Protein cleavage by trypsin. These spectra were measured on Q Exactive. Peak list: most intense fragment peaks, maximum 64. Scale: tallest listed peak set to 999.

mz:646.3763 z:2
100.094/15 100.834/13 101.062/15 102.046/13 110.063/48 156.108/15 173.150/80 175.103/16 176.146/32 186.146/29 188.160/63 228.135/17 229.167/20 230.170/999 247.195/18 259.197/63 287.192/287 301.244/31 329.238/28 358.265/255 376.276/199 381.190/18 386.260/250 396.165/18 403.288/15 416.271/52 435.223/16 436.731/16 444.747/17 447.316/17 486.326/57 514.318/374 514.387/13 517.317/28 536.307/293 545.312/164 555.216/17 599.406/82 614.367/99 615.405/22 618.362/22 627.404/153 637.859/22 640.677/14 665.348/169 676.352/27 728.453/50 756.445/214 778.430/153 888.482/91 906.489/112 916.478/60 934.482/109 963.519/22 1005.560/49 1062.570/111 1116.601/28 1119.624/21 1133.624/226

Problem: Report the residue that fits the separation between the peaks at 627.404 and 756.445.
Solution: Gap 129.041: glutamate (E), residue mass 129.043.

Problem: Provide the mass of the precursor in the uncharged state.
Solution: 1290.738 Da, from (m/z − 1.00728) × 2.

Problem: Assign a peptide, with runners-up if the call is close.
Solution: (+229.16)-GVQLEC(+57.02)K(+229.16)
Certainty: very high

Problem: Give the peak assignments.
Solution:
int VQ	228.135
whole tag	230.170
a1	259.197
b1	287.192
a2	358.265
y1	376.276
b2	386.260
y5-H2O^2	444.747
a3	486.326
b3	514.318
y2	536.307
a4	599.406
b4	627.404
p-NH3^2	637.859
y3	665.348
a5	728.453
b5	756.445
y4	778.430
y5-H2O	888.482
y5	906.489
b6	916.478
y6	1005.560

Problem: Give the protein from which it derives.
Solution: Mothers against decapentaplegic homolog 4 (SMAD4, Q13485), residues 386 to 392.

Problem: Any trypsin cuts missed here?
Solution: No, none.

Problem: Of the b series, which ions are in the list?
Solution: b1, b2, b3, b4, b5 and b6.

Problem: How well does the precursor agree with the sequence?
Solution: Expected m/z 646.3759; deviation +0.7 ppm.